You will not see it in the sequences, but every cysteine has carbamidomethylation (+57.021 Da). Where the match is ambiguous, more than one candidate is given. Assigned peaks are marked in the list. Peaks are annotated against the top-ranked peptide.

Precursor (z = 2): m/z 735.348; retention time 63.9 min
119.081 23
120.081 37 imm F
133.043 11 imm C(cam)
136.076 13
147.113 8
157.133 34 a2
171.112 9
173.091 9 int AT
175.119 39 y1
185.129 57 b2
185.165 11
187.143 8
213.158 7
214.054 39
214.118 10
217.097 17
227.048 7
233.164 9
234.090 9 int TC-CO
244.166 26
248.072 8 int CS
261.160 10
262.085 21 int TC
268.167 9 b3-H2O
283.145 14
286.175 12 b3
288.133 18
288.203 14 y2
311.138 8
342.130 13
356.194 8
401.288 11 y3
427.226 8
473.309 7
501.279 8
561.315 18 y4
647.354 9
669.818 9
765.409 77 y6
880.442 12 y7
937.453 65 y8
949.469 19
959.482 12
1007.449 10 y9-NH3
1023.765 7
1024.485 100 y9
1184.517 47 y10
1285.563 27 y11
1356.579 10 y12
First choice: IATCSGDGFCIIR
Confidence: high, 99%
Also possible: none in contention
Cleavages seen: 11 of 12
Protein match: WD repeat domain 17 (Wdr17, E9Q271)
Residues: 496-508
Organism: Mus musculus
Residues whose order the peaks leave open: G8-F9

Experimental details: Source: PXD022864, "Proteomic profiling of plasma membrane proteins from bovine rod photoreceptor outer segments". The study covers Bos taurus and Mus musculus. The sample: material: retina serial section; section number: 5. Peptides were generated by digestion with trypsin. The fragmentation method was HCD, and the measurements were made on Q Exactive HF.